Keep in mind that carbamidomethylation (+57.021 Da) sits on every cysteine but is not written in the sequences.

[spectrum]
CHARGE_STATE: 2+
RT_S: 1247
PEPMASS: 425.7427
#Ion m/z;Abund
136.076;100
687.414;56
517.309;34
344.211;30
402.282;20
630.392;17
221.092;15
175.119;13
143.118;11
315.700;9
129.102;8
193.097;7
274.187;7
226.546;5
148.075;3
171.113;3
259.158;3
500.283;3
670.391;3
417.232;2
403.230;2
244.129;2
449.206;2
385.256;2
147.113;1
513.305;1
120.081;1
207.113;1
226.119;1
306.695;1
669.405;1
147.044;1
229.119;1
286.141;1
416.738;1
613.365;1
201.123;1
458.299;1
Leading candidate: YGLDKVR - 0.99
Elemental formula: C38H63N11O11 | Calculated mass: 849.4709 Da | Precursor mass error: -0.0 ppm | Backbone bonds with an ion: 6 of 6 | From protein: DUF4438 domain-containing protein (CBS1_09880, A0AAE5XDD6) | Protein positions: 218-224 | Organism: Fervidobacterium changbaicum | Order taken from the database: none
Fragment ions: 175.119 = y1, 274.187 = y2, 402.282 = y3, 517.309 = y4, 259.158 = y4++, 630.392 = y5, 315.700 = y5++, 687.414 = y6, 344.211 = y6++, 221.092 = b2, 449.206 = b4, 385.256 = y3-NH3, 500.283 = y4-NH3, 613.365 = y5-NH3, 306.695 = y5-H2O++, 669.405 = y6-H2O, 670.391 = y6-NH3, 193.097 = a2, 416.738 = p-H2O++, 417.232 = p-NH3++, 143.118 = internal GL-CO, 171.113 = internal GL, 201.123 = internal LD-CO, 229.119 = internal LD, 244.129 = internal DK, 286.141 = internal GLD, 136.076 = Y immonium

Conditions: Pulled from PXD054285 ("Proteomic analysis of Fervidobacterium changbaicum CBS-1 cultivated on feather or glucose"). Sample origin: Fervidobacterium changbaicum. Conditions of this sample: strain: CBS-1; genome: CP026721. Digestion of the proteins employed trypsin. Acquisition instrument: Orbitrap Exploris 480.